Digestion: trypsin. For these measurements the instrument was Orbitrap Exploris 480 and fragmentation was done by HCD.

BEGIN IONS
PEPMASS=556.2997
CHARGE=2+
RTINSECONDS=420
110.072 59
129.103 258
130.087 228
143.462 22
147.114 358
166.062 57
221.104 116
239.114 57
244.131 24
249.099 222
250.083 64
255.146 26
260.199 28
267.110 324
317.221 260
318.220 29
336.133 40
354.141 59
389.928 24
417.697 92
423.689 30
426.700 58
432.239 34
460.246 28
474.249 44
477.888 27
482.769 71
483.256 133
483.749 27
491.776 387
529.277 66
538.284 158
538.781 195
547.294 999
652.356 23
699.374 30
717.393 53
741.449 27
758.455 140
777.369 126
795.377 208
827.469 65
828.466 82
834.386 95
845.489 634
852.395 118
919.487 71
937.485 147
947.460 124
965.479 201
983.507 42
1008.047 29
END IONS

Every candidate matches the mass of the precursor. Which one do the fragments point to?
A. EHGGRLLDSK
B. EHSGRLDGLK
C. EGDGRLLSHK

The answer is B.

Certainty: 99%
Identified fragments: {"imm(H)": 110.072, "y1-H2O+": 129.103, "y1-NH3+": 130.087, "y1+": 147.114, "a2+": 239.114, "b2-H2O+": 249.099, "y2+": 260.199, "b2+": 267.110, "y3+": 317.221, "b3-H2O+": 336.133, "b3+": 354.141, "b8-H2O++": 417.697, "b8++": 426.700, "y4+": 432.239, "y9-H2O++": 482.769, "y9-NH3++": 483.256, "y9++": 491.776, "precursor-H2O++": 547.294, "y7+": 758.455, "b7-H2O+": 777.369, "b7+": 795.377, "y8-H2O+": 827.469, "y8-NH3+": 828.466, "b8-H2O+": 834.386, "y8+": 845.489, "b8+": 852.395, "a9+": 937.485, "b9-H2O+": 947.460, "b9+": 965.479}